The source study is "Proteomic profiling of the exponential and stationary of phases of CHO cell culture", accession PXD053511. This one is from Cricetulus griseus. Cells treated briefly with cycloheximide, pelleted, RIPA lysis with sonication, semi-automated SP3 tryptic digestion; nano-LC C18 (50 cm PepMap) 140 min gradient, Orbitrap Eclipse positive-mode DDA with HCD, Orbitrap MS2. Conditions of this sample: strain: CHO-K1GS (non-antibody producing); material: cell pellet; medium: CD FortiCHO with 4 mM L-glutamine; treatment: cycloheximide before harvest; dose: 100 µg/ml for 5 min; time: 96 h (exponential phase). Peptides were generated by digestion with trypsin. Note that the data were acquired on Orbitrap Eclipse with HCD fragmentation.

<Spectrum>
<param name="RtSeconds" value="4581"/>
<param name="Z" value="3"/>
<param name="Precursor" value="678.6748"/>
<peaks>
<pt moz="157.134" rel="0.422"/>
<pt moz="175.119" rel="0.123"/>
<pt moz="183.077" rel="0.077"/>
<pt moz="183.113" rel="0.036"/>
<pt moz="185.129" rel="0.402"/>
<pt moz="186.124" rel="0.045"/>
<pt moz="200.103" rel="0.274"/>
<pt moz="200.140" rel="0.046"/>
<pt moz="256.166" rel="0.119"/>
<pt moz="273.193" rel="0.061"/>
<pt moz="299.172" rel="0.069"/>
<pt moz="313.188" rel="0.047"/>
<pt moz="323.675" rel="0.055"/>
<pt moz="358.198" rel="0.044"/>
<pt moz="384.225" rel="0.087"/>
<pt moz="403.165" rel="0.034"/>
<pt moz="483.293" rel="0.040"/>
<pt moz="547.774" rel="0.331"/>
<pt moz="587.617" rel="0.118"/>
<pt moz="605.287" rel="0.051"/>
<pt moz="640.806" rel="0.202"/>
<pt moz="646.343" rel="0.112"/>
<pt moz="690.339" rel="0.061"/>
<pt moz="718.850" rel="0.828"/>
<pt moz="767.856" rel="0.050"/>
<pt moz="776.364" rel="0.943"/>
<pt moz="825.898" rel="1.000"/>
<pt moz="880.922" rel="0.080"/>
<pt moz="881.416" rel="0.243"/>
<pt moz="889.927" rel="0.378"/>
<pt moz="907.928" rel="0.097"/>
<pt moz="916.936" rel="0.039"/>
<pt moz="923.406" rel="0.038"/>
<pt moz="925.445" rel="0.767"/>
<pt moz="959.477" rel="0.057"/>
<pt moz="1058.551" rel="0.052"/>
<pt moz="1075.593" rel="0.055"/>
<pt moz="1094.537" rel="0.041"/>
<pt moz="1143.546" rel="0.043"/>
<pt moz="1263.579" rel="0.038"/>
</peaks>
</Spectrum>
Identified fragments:
175.119: y1
646.343: y4
323.675: y4++
1094.537: y8
547.774: y8++
605.287: y9++
640.806: y10++
690.339: y11++
718.850: y12++
776.364: y13++
825.898: y14++
889.927: y15++
925.445: y16++
185.129: b2
256.166: b3
384.225: b4
483.293: b5
1263.579: y10-NH3
767.856: y13-NH3++
880.922: y15-H2O++
881.416: y15-NH3++
916.936: y16-NH3++
157.134: a2
200.103: int. AQ
299.172: int. AQV
313.188: int. LAQ
Candidate: ALAQVDGVADFSVDRWER
Confidence: very strong
Theoretical neutral mass: 2032.9967 Da
Observed mass: 2033.003 Da
Order taken from the database: A1-L2, F11-D14, R15-E17